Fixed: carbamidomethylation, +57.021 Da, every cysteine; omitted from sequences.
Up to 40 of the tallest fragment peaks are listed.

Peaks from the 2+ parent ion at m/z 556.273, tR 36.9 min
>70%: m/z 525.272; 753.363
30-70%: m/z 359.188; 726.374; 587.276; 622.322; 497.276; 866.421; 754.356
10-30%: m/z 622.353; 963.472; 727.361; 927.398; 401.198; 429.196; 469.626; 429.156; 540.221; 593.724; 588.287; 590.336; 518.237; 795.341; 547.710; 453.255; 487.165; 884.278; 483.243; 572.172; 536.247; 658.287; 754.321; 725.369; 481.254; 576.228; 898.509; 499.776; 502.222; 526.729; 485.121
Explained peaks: y3+ = 359.188, y5+ = 587.276, b5+ = 525.272, b6+ = 622.322, b7+ = 753.363, a5+ = 497.276, a7+ = 725.369
Candidate: RPDGVPMPDK
Confidence: 0.30
Measured neutral mass: 1110.531 Da

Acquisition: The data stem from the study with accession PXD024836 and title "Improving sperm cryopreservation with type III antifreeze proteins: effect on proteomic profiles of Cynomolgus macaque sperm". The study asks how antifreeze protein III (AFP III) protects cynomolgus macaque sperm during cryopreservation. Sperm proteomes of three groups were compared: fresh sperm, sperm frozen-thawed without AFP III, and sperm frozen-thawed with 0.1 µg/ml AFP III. The protein sample was treated with trypsin for digestion. Instrument = timsTOF Pro.